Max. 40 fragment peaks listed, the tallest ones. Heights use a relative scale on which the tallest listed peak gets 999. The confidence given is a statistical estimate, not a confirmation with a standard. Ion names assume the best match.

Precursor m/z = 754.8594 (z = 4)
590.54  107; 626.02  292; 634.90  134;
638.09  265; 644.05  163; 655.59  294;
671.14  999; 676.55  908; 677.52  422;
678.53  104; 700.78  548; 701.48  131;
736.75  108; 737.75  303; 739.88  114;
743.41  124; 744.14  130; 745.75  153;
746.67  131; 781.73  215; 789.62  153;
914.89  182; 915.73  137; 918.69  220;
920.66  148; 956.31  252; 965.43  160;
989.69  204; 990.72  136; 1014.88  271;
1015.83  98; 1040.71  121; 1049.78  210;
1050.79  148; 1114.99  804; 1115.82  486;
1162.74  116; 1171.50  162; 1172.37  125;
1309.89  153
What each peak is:
644.05: b16+++
676.55: y6
677.52: y6 isotope
700.78: b18+++
789.62: y7
914.89: b15++
918.69: y8
956.31: b16-H2O++
989.69: y9
990.72: y9 isotope
1014.88: b17++
1114.99: b19++
1171.50: b20++
Best match: RNDDEDAKEELYSYVTVAELPAEGFR
ID confidence: 90%
Modifications: none | Molecular formula: C131H198N34O48 | Monoisotopic mass: 3015.4098 Da | Mass error: -0.4 ppm | Intensity explained: 45% | Protein: 60S ribosomal protein L31 (SELMODRAFT_138327, D8SF05) | Observed mass: 3015.408 Da

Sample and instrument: Organism(s): Selaginella moellendorffii. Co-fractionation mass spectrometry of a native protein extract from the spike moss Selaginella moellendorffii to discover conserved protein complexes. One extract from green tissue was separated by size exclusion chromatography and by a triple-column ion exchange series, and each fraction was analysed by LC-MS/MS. Sample details: run type: fraction series; material: green tissue; extract: native protein extract, size exclusion chromatography; fraction: SEC fraction 05. Digestion: trypsin. The mass spectrometer used for acquisition was Orbitrap Fusion Lumos. The fragment scans are low resolution (about ±0.5 m/z).